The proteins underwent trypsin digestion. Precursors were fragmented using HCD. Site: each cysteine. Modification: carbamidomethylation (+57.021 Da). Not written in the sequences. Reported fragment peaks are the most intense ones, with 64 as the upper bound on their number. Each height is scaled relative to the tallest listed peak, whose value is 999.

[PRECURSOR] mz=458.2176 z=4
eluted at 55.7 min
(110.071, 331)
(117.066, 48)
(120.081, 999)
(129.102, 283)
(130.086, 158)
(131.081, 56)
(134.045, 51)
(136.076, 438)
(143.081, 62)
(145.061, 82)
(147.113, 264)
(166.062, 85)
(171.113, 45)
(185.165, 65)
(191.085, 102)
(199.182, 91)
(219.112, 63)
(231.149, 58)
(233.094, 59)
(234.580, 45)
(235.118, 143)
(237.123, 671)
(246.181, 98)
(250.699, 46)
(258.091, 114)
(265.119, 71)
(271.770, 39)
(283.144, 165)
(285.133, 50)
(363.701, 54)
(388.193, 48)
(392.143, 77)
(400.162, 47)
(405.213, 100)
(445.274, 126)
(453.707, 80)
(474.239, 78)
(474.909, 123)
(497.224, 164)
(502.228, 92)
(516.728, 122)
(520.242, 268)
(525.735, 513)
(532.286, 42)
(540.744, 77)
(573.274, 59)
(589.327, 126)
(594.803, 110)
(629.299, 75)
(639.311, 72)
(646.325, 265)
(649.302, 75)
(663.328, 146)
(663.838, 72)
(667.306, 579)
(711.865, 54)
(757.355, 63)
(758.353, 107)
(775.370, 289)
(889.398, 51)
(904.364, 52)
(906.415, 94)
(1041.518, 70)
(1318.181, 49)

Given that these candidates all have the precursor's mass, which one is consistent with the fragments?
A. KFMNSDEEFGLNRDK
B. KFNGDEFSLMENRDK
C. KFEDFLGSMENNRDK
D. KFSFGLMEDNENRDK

KFEDFLGSMENNRDK, choice C.

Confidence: almost certain, 99%
Labelled peaks:
m/z 120.081: immonium F
m/z 667.306: b(5)
m/z 525.735: y(9)^2
m/z 775.370: y(6)
m/z 129.102: y(1)-H2O
m/z 520.242: b(4)
m/z 646.325: y(5)
m/z 147.113: y(1)
m/z 497.224: y(8)^2
m/z 130.086: y(1)-NH3
m/z 516.728: y(9)-H2O^2
m/z 758.353: y(6)-NH3
m/z 405.213: b(3)
m/z 906.415: y(7)
m/z 502.228: b(4)-H2O
m/z 145.061: GS internal
m/z 453.707: y(7)^2
m/z 392.143: FED internal
m/z 649.302: b(5)-H2O
m/z 629.299: y(5)-NH3
m/z 639.311: a(5)
m/z 757.355: y(6)-H2O
m/z 573.274: y(10)-H2O^2
m/z 117.066: GS-CO internal
m/z 388.193: y(6)^2
m/z 171.113: LG internal
m/z 532.286: y(4)